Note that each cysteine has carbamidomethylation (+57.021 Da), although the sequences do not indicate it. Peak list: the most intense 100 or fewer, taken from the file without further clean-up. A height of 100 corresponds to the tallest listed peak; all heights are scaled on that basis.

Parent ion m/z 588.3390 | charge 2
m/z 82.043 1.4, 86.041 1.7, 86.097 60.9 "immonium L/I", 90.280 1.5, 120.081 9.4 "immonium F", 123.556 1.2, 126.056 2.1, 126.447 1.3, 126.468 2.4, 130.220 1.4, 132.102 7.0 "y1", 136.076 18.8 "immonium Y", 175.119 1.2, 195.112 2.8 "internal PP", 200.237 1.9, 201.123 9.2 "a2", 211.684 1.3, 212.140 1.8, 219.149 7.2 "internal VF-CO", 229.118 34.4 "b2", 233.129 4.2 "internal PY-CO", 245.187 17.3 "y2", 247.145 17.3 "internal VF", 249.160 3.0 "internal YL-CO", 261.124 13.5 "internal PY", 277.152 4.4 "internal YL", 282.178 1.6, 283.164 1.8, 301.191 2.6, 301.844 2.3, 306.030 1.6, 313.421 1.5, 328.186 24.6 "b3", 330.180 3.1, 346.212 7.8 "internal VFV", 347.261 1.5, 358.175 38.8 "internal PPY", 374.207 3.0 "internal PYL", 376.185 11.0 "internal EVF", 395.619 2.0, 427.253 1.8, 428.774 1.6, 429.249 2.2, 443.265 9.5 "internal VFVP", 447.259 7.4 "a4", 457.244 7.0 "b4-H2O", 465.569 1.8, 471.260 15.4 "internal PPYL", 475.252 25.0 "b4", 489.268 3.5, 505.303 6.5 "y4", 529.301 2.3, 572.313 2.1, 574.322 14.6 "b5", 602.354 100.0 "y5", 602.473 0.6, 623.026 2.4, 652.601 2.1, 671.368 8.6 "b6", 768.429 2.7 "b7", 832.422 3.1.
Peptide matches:
* VEVFVPPYLL - very strong, 99%
Modified residues: none; Cleavages seen: 8 of 9; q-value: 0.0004; From protein: WSC domain-containing protein (SMACR_04850, A0A8S8ZXU5); Location: 764-773; Species: Sordaria macrospora; Peptide ends: one end was not made by the enzyme; Order not shown by the fragments: V1-E2

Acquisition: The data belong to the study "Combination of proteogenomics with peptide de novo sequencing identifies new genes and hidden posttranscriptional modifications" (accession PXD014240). The sample under study is from Sordaria macrospora. Experimental condition: strain: R19027 (wild type); genotype: wild type; genome: PRJNA391581; material: mycelium; time: 7 days; medium: BMM liquid medium; method: trypsin digestion, pH 8. Cleavage enzyme: trypsin.